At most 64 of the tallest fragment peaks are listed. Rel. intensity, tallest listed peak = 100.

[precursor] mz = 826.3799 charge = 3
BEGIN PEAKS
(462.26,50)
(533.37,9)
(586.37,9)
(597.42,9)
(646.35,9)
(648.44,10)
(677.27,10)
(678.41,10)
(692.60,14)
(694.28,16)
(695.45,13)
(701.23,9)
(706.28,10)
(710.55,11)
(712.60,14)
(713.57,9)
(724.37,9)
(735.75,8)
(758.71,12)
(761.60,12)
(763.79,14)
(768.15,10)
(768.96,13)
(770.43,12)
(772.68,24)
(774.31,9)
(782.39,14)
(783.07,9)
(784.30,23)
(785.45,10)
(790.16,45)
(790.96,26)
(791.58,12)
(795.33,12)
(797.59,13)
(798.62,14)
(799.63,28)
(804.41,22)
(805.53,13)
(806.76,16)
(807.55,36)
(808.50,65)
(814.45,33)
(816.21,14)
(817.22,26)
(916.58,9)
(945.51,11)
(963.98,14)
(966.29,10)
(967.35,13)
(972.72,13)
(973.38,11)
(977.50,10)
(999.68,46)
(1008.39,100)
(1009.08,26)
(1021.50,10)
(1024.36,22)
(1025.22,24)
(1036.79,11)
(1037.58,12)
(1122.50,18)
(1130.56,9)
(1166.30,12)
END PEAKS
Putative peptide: DAANHDVISNASC[Carbamidomethyl]TTNC[Carbamidomethyl]LAPFAK
P(correct): 0.90
Monoisotopic mass: 2476.1111 Da; Intensity explained: 26%; Protein: Glyceraldehyde-3-phosphate dehydrogenase 1 (gapA, P09124); Location: 140-162; Taxon: Bacillus subtilis; Stretches of unproven order: D1-N10, A11-C13, T15-C17, P20-F21
Matched peaks:
462.26  y4
533.37  y5
646.35  y6
678.41  b13++
706.28  b7-NH3
916.58  b17++
999.68  b19-H2O++
1008.39  b19++
1021.50  y9
1037.58  b10
1122.50  y10
1130.56  b21++
1166.30  b22++

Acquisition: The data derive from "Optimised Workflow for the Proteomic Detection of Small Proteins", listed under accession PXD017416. The sample comes from Bacillus subtilis subsp. subtilis str. 168. Conditions of this sample: strain: 168 trp+; material: cells (intracellular proteins); extract: Lys-C digest; method: LTQ Orbitrap Elite, CID. Ion dissociation was performed by CID. Fragment masses are of low resolution, good to about 0.5 m/z.